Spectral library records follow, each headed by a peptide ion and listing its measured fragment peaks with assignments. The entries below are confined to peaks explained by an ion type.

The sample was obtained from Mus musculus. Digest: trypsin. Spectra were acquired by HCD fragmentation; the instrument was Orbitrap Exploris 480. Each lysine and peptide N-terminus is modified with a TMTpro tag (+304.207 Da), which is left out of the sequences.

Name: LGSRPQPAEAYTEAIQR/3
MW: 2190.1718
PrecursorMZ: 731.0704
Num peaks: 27
136.077 29 Y immonium
175.120 100 y1
286.153 35 y2-NH3
303.179 18 y2
305.216 15 cleaved tag
418.301 19 b1
487.302 54 y4
620.855 19 b9^2
621.358 20 b9^2 M+1
656.375 25 b10^2
701.431 50 b4-NH3
717.393 19 y6
737.908 25 b11^2
738.408 27 b11^2 M+1
788.431 17 b12^2
788.933 21 b12^2 M+1
852.953 24 b13^2
880.458 22 y7
888.470 23 b14^2
888.973 39 b14^2 M+1
926.545 19 b6-NH3
951.495 36 y8
1080.536 19 y9
1248.630 53 y11
1249.632 53 y11 M+1
1473.742 42 y13
1474.745 74 y13 M+1
Certainty: confident, 99%

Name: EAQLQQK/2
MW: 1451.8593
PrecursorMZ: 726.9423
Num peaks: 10
305.216 69 cleaved tag
434.260 56 b1
451.323 96 y1
505.297 37 b2
579.383 34 y2
633.357 100 b3
707.442 49 y3
746.442 58 b4
820.527 34 y4
874.502 40 b5
Certainty: confident, 99%

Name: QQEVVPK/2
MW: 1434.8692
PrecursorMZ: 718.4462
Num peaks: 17
305.215 15 cleaved tag
405.280 4 a1
433.275 17 b1
451.323 11 y1
548.376 100 y2
561.335 11 b2
647.446 16 y3
662.384 6 a3
690.379 40 b3
709.933 4 parent-NH3^2
746.514 4 y4
761.452 9 a4
789.448 48 b4
860.523 4 a5
875.560 3 y5
888.517 50 b5
1003.616 5 y6
Certainty: confident, 99%

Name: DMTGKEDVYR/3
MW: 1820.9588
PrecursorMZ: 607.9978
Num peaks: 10
136.076 19 Y immonium
175.120 70 y1
305.216 9 cleaved tag
321.157 13 y2-NH3
420.243 32 b1
437.253 100 y3
551.284 12 b2
552.281 21 y4
693.369 45 b7^2
701.874 28 y9^2
Certainty: confident, 99%

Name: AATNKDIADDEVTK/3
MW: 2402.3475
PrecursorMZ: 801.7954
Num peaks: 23
305.216 51 cleaved tag
376.254 51 b1
447.291 37 b2
451.323 63 y1
548.340 19 b3
552.371 100 y2
605.362 96 b6^2
651.440 28 y3
661.903 33 b7^2
662.382 18 b4
697.423 21 b8^2
754.936 33 b9^2
780.484 44 y4
812.451 53 b10^2
876.971 31 b11^2
895.511 49 y5
926.508 14 b12^2
1010.537 26 y6
1014.565 18 y13^2
1081.576 46 y7
1194.665 35 y8
1209.720 20 b6
1309.687 18 y9
Certainty: confident, 99%

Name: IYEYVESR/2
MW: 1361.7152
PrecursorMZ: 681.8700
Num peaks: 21
136.077 30 Y immonium
158.093 15 y1-NH3
175.120 42 y1
245.126 15 y2-NH3
262.153 100 y2
293.115 17 internal YE
305.216 13 cleaved tag
374.169 7 y3-NH3
390.305 14 a1
391.196 7 y3
418.301 26 b1
456.180 17 internal YEY
581.366 14 b2
653.329 38 y5
710.409 45 b3
782.373 9 y6
845.478 8 a4
873.474 39 b4
945.438 26 y7
972.543 16 b5
1101.586 9 b6
Certainty: confident, 99%